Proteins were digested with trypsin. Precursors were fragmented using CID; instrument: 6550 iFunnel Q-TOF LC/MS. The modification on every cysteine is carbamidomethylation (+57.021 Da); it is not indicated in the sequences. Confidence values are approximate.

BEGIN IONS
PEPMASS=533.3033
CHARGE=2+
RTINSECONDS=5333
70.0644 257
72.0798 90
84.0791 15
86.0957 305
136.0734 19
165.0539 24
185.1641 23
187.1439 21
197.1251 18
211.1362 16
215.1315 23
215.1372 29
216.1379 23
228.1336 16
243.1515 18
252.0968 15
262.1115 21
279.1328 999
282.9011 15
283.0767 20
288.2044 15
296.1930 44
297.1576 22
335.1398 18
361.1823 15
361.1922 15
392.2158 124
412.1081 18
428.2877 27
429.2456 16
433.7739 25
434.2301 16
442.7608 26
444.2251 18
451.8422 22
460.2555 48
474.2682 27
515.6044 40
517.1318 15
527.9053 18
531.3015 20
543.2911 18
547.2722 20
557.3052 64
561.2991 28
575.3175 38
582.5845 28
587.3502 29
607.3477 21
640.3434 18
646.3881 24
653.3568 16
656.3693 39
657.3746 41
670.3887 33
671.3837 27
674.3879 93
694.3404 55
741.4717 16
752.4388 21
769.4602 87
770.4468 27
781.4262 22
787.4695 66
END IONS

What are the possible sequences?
{"LTVNFVLPY": 0.95}

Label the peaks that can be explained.
70.06 → immonium P
72.08 → immonium V
86.10 → immonium L/I
136.07 → immonium Y
187.14 → a2
197.13 → b2-H2O
215.14 → b2
279.13 → y2
296.19 → b3-H2O
392.22 → y3
460.26 → internal VNFV
474.27 → internal NFVL
557.31 → b5-H2O
575.32 → b5
646.39 → a6
656.37 → b6-H2O
674.39 → b6
769.46 → b7-H2O
770.45 → b7-NH3
787.47 → b7

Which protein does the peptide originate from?
ATP synthase subunit delta', mitochondrial (L484_008025, W9QU14, Morus notabilis), residues 72 to 80.

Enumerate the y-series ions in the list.
y2 and y3.

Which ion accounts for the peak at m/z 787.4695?
m/z 787.4695 is identified as b7, representing the first 7 residues (LTVNFVL), charge 1+.

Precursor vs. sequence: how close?
Theoretical m/z = 533.3026, thus error = +1.3 ppm.